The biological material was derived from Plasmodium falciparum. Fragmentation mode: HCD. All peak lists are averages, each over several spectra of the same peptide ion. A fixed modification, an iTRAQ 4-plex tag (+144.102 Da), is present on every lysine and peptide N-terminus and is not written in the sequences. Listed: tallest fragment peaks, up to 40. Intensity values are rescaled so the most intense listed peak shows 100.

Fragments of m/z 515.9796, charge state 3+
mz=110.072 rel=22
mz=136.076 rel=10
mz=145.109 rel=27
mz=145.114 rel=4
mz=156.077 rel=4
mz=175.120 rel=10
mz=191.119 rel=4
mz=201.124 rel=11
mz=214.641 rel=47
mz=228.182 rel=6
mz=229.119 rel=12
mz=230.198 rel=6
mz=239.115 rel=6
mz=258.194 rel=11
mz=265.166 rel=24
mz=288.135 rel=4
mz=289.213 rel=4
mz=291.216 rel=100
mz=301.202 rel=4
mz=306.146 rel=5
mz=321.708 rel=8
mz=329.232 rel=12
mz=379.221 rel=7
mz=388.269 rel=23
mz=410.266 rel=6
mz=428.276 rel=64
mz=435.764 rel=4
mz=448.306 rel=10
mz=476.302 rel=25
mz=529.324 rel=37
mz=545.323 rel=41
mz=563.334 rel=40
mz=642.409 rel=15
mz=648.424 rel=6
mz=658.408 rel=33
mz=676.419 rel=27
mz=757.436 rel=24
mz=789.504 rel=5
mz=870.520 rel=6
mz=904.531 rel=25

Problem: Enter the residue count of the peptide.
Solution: Residue count: 11.

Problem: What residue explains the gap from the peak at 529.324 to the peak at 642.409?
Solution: Taking the difference yields 113.085, in agreement with leucine or isoleucine (L/I), residue mass 113.084.

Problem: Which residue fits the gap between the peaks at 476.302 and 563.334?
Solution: Observed difference: 87.032. Matching residue: serine (S). Residue mass: 87.032.

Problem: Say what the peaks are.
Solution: y1 = 291.216, y2 = 428.276, y2^2+ = 214.641, y3 = 529.324, y3^2+ = 265.166, y4 = 642.409, y4^2+ = 321.708, y5 = 757.436, y5^2+ = 379.221, y6 = 870.520, y6^2+ = 435.764, b1 = 258.194, b2 = 329.232, b3 = 476.302, b4 = 563.334, b5 = 676.419, b6 = 789.504, b7 = 904.531, y2-H2O = 410.266, b4-H2O = 545.323, b5-H2O = 658.408, a1 = 230.198, a3 = 448.306, a5 = 648.424, internal-SL = 201.124, internal-ID = 229.119, internal-TH = 239.115, internal-AFS-H2O = 288.135, internal-AFS = 306.146, imm H = 110.072, tag ion = 145.109

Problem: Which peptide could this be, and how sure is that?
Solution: IAFSLIDLTHK - 99%

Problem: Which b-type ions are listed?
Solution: b1, b2, b3, b4, b5, b6 and b7.

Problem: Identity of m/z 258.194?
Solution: The ion observed at m/z 258.194 is b1. It represents the first residue (I), charge 1+.

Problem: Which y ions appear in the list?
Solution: y1, y2, y3, y4, y5 and y6.